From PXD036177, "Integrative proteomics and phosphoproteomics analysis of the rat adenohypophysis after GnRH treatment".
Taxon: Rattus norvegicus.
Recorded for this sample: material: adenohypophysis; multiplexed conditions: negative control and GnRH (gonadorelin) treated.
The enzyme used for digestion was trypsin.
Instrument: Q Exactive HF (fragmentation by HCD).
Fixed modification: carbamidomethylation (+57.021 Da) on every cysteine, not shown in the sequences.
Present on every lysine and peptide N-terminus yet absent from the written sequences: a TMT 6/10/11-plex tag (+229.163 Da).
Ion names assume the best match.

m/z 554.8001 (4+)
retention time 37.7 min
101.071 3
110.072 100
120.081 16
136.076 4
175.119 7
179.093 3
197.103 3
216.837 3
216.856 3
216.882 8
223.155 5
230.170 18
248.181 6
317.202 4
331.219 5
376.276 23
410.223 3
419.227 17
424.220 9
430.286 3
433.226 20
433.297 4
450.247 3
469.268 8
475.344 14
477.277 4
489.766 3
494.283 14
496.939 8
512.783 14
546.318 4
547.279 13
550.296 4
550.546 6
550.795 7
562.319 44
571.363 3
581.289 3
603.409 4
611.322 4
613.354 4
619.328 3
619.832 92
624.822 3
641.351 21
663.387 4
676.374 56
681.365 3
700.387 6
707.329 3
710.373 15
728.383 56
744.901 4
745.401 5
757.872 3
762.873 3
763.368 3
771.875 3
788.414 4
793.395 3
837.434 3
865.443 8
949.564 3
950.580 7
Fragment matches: none made
Rank 1: no confident match